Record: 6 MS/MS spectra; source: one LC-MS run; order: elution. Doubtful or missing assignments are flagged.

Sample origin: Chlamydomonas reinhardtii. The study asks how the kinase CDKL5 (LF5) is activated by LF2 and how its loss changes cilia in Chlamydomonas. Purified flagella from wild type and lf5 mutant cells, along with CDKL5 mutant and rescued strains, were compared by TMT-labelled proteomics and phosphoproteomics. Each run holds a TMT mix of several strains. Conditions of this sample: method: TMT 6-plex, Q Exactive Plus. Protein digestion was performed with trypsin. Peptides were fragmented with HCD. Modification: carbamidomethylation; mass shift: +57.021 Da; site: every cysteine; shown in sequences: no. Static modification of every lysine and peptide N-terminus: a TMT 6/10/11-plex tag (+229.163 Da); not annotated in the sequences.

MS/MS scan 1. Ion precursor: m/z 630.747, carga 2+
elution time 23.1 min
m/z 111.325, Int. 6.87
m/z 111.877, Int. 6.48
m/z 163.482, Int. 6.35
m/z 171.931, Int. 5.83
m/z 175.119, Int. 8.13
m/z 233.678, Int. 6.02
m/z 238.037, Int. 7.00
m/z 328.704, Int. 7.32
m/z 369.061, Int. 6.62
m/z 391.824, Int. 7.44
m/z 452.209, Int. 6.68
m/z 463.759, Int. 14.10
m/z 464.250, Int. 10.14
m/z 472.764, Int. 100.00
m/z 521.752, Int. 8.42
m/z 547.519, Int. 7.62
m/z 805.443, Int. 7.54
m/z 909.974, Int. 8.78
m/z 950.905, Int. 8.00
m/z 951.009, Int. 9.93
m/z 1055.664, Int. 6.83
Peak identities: no assignments
Sequence: none found

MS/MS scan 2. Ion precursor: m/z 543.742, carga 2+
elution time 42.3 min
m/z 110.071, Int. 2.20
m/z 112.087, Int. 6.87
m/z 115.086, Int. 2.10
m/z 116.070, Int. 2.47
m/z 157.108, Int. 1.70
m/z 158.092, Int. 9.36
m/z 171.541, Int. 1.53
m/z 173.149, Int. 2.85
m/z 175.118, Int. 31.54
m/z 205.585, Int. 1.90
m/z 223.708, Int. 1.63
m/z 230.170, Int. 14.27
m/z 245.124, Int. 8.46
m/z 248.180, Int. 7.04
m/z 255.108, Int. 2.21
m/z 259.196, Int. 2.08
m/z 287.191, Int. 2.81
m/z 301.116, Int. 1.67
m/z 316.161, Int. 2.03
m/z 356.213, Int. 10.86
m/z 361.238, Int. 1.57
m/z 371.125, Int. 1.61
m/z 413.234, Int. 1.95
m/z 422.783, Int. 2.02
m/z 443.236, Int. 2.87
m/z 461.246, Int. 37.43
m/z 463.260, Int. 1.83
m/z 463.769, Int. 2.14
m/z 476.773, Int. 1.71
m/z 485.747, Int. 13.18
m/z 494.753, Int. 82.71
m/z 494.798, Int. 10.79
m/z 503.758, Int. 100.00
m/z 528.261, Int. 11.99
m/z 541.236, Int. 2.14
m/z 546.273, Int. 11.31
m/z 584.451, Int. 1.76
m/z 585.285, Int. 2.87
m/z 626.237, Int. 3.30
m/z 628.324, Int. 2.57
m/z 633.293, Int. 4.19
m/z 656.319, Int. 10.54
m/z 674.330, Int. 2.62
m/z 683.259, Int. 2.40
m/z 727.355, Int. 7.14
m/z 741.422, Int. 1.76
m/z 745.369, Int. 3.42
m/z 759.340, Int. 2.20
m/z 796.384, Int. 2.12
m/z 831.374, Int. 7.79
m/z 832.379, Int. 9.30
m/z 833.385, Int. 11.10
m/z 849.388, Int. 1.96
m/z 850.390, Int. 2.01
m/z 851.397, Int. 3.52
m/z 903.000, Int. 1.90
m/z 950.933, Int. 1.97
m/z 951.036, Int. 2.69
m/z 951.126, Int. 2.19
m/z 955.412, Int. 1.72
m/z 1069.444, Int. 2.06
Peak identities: {"175.118": "y1", "461.246": "y5", "633.293": "y7", "287.191": "b1", "626.237": "b4", "683.259": "b5", "157.108": "y1-H2O", "158.092": "y1-NH3", "245.124": "y2-NH3", "316.161": "y3-NH3", "443.236": "y5-H2O", "356.213": "b2-H3PO4", "413.234": "b3-H3PO4", "528.261": "b4-H3PO4", "585.285": "b5-H3PO4", "656.319": "b6-H3PO4", "727.355": "b7-H3PO4", "259.196": "a1", "494.753": "precursor-H3PO4++", "301.116": "int(GDGA)", "112.087": "imm(R-NH3)", "230.170": "cleaved tag"}
Sequence: GS(ph)GDGAASR
Confidence: 98%

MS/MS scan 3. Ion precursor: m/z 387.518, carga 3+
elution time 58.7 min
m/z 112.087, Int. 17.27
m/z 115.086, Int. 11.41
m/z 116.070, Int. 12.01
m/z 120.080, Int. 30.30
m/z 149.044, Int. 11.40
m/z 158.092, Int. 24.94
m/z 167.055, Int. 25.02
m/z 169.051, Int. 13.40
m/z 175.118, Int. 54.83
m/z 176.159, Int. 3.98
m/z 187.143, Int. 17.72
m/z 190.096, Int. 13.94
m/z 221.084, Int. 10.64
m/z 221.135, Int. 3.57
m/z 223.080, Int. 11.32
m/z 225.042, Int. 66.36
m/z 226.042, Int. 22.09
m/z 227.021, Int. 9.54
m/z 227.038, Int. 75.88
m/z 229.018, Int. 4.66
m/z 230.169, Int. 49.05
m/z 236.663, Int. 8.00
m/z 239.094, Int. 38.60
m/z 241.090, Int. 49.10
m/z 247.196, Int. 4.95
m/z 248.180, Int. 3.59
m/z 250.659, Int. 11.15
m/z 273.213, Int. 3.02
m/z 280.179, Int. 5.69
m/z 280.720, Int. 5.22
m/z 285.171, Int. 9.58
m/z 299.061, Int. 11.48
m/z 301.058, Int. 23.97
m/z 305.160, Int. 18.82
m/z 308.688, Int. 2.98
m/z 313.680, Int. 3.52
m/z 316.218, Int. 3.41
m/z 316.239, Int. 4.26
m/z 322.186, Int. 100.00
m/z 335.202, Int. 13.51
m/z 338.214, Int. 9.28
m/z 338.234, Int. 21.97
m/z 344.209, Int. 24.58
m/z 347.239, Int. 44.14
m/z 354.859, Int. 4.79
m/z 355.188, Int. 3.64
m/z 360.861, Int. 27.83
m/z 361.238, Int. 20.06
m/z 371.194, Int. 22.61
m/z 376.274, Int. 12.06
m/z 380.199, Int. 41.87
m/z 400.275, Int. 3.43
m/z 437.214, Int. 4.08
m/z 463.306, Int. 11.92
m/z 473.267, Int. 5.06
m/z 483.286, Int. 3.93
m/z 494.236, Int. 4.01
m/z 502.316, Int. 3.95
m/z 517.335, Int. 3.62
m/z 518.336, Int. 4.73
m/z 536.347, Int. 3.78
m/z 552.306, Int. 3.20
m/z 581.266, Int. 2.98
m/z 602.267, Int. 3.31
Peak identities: {"175.118": "y1", "322.186": "y2", "437.214": "y3", "494.236": "y4", "221.084": "y5+++", "344.209": "b1", "250.659": "b2++", "158.092": "y1-NH3", "305.160": "y2-NH3", "483.286": "b2-NH3", "285.171": "b3-H3PO4++", "313.680": "b4-H3PO4++", "371.194": "b5-H3PO4++", "316.218": "a1", "354.859": "precursor-H3PO4+++", "112.087": "imm(R-NH3)", "120.080": "imm(F)", "230.169": "cleaved tag"}
Sequence: NRS(ph)GDFR
Confidence: 95%

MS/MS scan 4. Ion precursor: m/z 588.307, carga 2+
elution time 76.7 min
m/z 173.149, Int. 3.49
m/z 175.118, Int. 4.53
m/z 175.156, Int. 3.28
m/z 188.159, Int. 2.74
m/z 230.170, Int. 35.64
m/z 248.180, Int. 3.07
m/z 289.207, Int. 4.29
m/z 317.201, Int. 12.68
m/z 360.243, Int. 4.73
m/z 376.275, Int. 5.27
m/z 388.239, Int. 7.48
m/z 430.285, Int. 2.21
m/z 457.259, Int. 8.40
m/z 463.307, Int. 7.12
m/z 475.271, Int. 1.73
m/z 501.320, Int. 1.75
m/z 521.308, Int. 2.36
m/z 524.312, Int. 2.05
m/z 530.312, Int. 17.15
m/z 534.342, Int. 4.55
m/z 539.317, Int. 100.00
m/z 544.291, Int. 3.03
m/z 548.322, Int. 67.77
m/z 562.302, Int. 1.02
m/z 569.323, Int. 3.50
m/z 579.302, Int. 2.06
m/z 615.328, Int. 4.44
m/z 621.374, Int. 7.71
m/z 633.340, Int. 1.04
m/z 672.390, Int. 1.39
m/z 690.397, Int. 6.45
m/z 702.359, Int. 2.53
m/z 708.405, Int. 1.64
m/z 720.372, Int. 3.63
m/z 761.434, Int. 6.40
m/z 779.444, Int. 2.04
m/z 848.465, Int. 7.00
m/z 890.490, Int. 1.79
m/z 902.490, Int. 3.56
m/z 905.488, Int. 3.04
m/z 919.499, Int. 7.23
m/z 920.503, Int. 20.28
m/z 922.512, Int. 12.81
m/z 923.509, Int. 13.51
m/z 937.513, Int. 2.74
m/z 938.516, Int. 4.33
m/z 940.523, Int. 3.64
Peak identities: {"376.275": "y1", "463.307": "y2", "534.342": "y3", "621.374": "y4", "317.201": "b1", "388.239": "b2", "690.397": "y5-H3PO4", "761.434": "y6-H3PO4", "457.259": "b3-H3PO4", "544.291": "b4-H3PO4", "615.328": "b5-H3PO4", "702.359": "b6-H3PO4", "289.207": "a1", "360.243": "a2", "539.317": "precursor-H3PO4++", "579.302": "precursor-H2O++", "230.170": "cleaved tag"}
Sequence: SAS(ph)SASK
Confidence: 70%
Alternatives: SASS(ph)ASK (25%)

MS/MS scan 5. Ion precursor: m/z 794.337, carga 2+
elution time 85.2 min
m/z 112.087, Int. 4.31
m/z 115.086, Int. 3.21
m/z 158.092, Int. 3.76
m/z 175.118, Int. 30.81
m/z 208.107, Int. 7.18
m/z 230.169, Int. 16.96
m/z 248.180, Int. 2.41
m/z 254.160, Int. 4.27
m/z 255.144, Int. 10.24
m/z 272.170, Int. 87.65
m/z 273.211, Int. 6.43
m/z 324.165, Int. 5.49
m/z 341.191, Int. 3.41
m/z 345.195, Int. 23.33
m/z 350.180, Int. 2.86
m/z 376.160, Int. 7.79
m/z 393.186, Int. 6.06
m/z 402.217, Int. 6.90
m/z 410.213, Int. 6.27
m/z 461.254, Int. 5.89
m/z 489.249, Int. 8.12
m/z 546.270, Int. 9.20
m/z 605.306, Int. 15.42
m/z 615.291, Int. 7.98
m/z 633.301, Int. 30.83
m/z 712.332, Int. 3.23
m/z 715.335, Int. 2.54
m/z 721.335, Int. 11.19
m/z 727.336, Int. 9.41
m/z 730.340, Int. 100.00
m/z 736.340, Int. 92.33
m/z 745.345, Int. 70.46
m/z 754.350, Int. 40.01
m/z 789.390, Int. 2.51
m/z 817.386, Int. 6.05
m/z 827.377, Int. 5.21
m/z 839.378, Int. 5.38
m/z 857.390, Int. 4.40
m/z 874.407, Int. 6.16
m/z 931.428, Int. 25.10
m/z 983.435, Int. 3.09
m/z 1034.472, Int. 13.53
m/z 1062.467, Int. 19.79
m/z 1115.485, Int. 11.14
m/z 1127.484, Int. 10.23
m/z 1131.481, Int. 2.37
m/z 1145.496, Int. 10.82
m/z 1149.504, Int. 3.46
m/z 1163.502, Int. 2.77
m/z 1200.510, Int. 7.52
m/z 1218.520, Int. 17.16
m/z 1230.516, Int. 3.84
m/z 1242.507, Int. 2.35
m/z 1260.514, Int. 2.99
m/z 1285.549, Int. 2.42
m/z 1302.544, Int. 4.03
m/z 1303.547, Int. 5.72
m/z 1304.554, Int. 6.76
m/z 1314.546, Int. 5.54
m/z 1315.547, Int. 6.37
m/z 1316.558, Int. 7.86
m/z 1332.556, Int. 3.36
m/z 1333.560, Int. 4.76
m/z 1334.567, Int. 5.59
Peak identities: {"175.118": "y1", "272.170": "y2", "345.195": "b1", "402.217": "b2", "489.249": "b3", "546.270": "b4", "633.301": "b5", "817.386": "b7", "874.407": "b8", "931.428": "b9", "1062.467": "b10", "1149.504": "b11", "158.092": "y1-NH3", "254.160": "y2-H2O", "255.144": "y2-NH3", "341.191": "y3-H3PO4", "857.390": "y9-H3PO4", "1145.496": "y13-H3PO4", "615.291": "b5-H2O", "1131.481": "b11-H2O", "1218.520": "b12-H3PO4", "461.254": "a3", "605.306": "a5", "789.390": "a7", "1034.472": "a10", "745.345": "precursor-H3PO4++", "112.087": "imm(R-NH3)", "230.169": "cleaved tag"}
Sequence: DGSGSPSGGMSS(ph)PR
Confidence: 99%

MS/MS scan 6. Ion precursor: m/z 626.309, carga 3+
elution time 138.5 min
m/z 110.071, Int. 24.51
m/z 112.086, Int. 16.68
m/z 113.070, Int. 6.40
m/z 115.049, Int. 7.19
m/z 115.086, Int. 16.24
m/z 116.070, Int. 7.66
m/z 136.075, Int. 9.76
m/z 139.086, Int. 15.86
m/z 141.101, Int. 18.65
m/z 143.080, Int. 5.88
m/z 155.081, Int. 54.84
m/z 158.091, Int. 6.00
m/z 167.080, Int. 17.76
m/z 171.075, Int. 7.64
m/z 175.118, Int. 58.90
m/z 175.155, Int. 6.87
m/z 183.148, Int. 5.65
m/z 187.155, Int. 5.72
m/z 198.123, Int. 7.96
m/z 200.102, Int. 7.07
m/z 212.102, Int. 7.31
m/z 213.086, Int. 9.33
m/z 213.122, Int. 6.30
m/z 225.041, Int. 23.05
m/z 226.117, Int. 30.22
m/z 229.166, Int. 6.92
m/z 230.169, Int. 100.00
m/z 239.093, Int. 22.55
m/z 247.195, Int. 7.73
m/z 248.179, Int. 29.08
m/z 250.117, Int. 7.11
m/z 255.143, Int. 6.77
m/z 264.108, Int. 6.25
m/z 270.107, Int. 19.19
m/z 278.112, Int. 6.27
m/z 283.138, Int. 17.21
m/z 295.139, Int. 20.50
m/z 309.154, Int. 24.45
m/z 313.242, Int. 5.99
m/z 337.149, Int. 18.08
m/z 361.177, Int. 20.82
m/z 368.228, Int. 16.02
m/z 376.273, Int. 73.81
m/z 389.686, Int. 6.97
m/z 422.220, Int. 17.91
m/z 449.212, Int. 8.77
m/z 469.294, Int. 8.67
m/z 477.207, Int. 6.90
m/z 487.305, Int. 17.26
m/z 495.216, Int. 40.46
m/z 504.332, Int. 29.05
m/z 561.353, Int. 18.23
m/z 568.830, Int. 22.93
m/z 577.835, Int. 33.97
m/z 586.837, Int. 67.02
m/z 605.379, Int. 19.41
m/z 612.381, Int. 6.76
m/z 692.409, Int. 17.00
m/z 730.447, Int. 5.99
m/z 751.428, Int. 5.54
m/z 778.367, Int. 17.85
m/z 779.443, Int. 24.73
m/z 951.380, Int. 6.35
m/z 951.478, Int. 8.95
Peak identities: no assignments
Sequence: no peptide assigned